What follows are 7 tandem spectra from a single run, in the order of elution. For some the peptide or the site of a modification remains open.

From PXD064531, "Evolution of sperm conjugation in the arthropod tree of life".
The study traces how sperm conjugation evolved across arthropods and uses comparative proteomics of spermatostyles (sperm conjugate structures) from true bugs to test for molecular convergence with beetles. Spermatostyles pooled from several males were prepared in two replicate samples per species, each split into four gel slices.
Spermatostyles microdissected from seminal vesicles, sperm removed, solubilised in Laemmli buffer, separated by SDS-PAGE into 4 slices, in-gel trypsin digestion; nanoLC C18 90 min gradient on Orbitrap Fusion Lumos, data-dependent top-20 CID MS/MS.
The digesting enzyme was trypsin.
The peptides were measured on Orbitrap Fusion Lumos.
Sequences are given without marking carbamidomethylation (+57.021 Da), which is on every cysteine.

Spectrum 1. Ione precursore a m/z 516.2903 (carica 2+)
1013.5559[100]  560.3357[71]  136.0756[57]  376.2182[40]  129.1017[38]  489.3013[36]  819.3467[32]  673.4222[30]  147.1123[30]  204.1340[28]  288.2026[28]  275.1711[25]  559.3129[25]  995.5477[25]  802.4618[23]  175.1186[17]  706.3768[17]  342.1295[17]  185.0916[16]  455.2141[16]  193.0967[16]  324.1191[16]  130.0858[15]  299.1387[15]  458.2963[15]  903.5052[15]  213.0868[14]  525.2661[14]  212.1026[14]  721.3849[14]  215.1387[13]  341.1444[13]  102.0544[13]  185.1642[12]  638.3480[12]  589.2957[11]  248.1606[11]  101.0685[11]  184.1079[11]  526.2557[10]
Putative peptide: no reliable match
Measured neutral mass: 1030.566 Da

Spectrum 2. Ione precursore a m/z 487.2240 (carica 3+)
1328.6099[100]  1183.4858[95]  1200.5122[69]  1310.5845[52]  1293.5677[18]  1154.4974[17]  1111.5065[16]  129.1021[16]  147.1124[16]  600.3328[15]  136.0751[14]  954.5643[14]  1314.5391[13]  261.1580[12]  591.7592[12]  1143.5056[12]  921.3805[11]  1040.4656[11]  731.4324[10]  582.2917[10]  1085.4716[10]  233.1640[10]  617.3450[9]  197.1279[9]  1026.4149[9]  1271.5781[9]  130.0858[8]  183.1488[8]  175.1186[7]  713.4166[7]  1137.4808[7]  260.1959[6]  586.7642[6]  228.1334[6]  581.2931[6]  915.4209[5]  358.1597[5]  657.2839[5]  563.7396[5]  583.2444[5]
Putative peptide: MGVQEIAVEGFNK and a calcium ion in place of two protons (+37.947 Da), position not fixed by the fragments
Assignment confidence: 40%
Runners-up: something unlisted (confidence 60%)
Measured neutral mass: 1458.650 Da
Marked peaks: y1 = 147.1124, y2 = 261.1580, y10++ = 586.7642, y11 = 1271.5781, y12 = 1328.6099, y1-H2O = 129.1021, y1-NH3 = 130.0858

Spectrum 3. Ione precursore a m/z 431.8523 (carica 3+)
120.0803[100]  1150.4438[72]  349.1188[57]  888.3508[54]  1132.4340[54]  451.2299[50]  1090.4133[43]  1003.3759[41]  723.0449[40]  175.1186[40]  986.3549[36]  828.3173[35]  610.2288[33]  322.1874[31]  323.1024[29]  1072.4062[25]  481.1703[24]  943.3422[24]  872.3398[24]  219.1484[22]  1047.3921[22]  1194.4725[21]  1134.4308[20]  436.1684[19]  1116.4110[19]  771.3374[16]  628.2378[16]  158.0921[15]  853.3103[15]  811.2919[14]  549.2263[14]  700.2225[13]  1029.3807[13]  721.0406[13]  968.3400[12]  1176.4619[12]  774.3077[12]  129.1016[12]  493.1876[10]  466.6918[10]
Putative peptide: VFDNLTDEFR, carrying a calcium ion in place of two protons (+37.947 Da) at an undetermined site
Assignment confidence: 90%
Runners-up: n/a
Measured neutral mass: 1292.535 Da
Marked peaks: y1 = 175.1186, y2 = 322.1874, y3 = 451.2299, y7++ = 466.6918, y9 = 1194.4725, y1-NH3 = 158.0921, y9-H2O = 1176.4619, a2 = 219.1484, Imm-F = 120.0803

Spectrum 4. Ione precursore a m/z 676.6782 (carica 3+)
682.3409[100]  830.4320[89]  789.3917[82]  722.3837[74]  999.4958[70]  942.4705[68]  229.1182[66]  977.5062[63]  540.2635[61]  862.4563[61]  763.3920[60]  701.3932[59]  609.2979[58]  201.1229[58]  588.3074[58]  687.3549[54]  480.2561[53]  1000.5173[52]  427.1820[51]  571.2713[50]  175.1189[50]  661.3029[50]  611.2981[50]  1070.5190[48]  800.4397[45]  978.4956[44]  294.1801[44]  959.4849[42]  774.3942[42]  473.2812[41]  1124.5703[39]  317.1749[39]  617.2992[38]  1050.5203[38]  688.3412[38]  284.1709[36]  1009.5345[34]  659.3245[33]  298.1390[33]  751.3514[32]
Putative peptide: IN(+0.98)LNHTLNEQQIEWFK
Assignment confidence: 85%
Runners-up: something unlisted (confidence 15%)
Theoretical neutral mass: 2027.0112 Da; Measured neutral mass: 2027.013 Da; Order not fixed by the main ion series: I1-N2, L3-L7, N8-E9, F15-K16
Marked peaks: y2 = 294.1801, y3 = 480.2561, y4 = 609.2979, y5 = 722.3837, y7 = 978.4956, y9++ = 611.2981, b2 = 229.1182, b9 = 1050.5203, y10-NH3++ = 659.3245, a2 = 201.1229

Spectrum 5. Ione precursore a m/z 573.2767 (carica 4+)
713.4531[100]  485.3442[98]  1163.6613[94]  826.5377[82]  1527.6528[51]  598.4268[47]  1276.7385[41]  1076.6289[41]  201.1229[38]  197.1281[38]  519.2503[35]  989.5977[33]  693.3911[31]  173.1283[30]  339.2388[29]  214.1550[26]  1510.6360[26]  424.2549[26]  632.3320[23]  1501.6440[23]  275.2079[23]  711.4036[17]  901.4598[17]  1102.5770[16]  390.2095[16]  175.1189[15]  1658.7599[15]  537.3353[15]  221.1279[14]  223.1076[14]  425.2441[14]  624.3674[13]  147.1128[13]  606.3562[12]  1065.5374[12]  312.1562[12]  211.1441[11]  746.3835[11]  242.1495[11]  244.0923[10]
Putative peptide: QKPWFGIEQEYTLLETNR with a calcium ion in place of two protons (+37.947 Da); the site is not settled
Assignment confidence: 40%
Runners-up: something unlisted (confidence 60%)
Measured neutral mass: 2289.078 Da
Marked peaks: y1 = 175.1189, y3 = 390.2095, y4 = 519.2503, y5 = 632.3320, b13 = 1658.7599, b12-H2O = 1527.6528

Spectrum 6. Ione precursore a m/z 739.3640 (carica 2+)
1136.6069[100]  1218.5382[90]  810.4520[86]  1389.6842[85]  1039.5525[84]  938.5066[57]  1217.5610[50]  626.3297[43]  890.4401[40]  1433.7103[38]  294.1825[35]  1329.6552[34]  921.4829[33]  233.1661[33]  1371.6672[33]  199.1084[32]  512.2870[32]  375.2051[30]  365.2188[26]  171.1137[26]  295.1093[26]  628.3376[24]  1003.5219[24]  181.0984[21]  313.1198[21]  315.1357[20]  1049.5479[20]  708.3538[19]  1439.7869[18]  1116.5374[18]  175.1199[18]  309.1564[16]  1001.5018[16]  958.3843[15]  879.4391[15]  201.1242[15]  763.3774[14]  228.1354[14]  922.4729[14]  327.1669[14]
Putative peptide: FLTDFLEQSDLK with a sodium ion in place of a proton (+21.982 Da) (unlocalised)
Assignment confidence: 40%
Runners-up: something unlisted (confidence 60%)
Measured neutral mass: 1476.713 Da
Marked peaks: y8 = 1001.5018, y9 = 1116.5374, y10 = 1217.5610, b10 = 1218.5382, a2 = 233.1661

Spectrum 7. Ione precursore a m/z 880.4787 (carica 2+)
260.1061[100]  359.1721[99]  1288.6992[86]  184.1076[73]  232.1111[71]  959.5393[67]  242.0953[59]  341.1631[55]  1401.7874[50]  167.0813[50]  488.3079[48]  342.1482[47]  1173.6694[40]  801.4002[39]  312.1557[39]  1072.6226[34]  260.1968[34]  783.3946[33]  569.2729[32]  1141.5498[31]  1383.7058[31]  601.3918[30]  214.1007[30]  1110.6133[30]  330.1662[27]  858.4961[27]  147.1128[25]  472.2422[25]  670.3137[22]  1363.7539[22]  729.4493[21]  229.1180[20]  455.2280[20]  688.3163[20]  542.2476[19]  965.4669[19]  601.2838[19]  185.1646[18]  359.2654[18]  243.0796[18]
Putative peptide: QMVIDTLSE(+14.02)QIEVLK
Assignment confidence: 65%
Runners-up: something unlisted (confidence 35%)
Measured neutral mass: 1758.943 Da
Marked peaks: y1 = 147.1128, y2 = 260.1968, y3 = 359.2654, y4 = 488.3079, y5 = 601.3918, y6 = 729.4493, y8 = 959.5393, y9 = 1072.6226, y10 = 1173.6694, y11 = 1288.6992, y12 = 1401.7874, b2 = 260.1061, b3 = 359.1721, b2-H2O = 242.0953, b2-NH3 = 243.0796, b3-H2O = 341.1631, b3-NH3 = 342.1482, b4-NH3 = 455.2280, b5-H2O = 569.2729, b10-H2O = 1141.5498, a2 = 232.1111, int(ID) = 229.1180, int(IDT-H2O) = 312.1557, int(IDT) = 330.1662, int(LSE(+14.02)Q) = 472.2422